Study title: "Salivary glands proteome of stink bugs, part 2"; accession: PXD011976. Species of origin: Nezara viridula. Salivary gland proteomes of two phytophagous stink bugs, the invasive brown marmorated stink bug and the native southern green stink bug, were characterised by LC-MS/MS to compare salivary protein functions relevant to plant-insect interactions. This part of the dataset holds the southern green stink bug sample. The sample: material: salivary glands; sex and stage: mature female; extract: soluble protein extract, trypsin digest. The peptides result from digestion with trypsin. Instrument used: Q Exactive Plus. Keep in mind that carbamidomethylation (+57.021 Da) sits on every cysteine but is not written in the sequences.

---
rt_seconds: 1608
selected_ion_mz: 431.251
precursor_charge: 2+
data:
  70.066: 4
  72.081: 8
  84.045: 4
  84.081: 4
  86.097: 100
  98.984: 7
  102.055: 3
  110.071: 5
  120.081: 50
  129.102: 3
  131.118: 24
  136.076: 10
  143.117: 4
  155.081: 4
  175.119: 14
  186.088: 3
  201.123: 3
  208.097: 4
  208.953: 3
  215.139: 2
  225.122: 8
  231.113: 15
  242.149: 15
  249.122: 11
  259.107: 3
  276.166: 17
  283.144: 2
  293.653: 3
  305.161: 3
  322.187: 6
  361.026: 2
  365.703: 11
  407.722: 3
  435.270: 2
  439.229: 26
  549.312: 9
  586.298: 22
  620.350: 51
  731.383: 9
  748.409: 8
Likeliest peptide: LQANIFR (almost certain)
Modified residues: none | Molecular formula: C39H64N12O10 | Calculated monoisotopic mass: 860.4868 Da | Intensity explained: 58% | Precursor neutral mass: 860.487 Da | Order taken from the database: none
Assigned peaks: 86.097 = imm L/I, 620.350 = y5, 120.081 = imm F, 242.149 = b2, 175.119 = y1, 731.383 = y6-NH3, 549.312 = y4, 748.409 = y6, 225.122 = b2-NH3, 322.187 = y2, 84.045 = imm Q-NH3, 186.088 = internal-AN, 305.161 = y2-NH3, 435.270 = y3